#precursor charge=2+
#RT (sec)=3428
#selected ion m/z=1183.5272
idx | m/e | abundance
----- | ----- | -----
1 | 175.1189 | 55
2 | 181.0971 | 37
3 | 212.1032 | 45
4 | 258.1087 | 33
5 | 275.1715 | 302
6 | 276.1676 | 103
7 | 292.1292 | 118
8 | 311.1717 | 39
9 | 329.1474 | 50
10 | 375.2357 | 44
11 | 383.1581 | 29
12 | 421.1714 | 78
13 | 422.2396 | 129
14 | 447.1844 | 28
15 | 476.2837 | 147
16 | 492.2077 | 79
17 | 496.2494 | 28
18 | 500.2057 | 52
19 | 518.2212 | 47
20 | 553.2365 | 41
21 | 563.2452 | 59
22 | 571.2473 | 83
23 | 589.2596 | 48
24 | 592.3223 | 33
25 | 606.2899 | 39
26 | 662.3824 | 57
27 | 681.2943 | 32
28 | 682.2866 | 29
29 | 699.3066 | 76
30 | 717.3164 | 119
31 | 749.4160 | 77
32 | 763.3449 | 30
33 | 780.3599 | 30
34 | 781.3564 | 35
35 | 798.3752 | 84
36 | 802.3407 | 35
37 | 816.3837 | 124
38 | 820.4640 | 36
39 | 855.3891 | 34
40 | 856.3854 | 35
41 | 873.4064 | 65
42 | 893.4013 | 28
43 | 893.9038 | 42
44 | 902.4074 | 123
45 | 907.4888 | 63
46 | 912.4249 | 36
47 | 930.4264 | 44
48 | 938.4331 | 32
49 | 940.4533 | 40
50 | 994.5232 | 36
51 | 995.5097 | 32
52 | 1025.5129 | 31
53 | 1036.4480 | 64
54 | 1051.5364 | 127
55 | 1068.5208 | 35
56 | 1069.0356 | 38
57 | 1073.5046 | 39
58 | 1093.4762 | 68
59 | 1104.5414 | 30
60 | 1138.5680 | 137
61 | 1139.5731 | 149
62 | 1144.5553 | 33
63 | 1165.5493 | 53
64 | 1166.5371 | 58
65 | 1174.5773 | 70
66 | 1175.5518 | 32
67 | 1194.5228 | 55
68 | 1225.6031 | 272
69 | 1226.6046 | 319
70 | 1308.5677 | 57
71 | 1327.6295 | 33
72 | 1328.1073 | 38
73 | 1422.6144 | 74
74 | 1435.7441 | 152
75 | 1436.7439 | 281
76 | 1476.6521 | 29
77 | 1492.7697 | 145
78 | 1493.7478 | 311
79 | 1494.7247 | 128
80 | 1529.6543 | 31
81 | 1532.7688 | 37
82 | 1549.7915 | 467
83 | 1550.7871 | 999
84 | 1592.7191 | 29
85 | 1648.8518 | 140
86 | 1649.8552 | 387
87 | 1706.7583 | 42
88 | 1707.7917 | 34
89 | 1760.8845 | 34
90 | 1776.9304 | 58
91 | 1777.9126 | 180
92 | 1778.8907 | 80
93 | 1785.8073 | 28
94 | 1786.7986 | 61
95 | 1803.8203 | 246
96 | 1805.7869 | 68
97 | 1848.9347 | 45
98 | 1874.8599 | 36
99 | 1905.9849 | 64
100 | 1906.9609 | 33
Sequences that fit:
1) YQEAAPNVANNTGPHAASC(+47.98)FGAK, probability 85%
Chemical formula: C99H148N30O36S
Calculated mass: 2365.0393 Da
Error: +0.2 ppm
Bonds covered: 14 of 22
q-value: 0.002
Measured neutral mass: 2365.040 Da
Peak identities: 275.1715 [y(3)], 292.1292 [b(2)], 311.1717 [internal-PNV], 329.1474 [internal-QEA], 421.1714 [b(3)], 422.2396 [y(4)], 492.2077 [b(4)], 496.2494 [internal-PNVAN], 563.2452 [b(5)], 589.2596 [y(12)-NH3^2], 802.3407 [y(8)], 855.3891 [b(8)-H2O], 856.3854 [b(8)-NH3], 873.4064 [b(8)], 893.4013 [y(18)-H2O^2], 893.9038 [y(18)-NH3^2], 902.4074 [y(18)^2], 1036.4480 [y(10)], 1093.4762 [y(11)], 1194.5228 [y(12)], 1308.5677 [y(13)], 1422.6144 [y(14)], 1592.7191 [y(16)], 1785.8073 [y(18)-H2O], 1786.7986 [y(18)-NH3], 1803.8203 [y(18)], 1874.8599 [y(19)]

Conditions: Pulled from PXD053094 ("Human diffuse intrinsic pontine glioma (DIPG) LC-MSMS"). The sample material stems from Homo sapiens. The sample: material: anti-Flag immunoprecipitate from whole-cell lysate; extract: Flag affinity pull-down, SDS-PAGE gel bands. Digestion of the proteins employed trypsin. The measurements used Q Exactive HF as the mass spectrometer and HCD for fragmentation.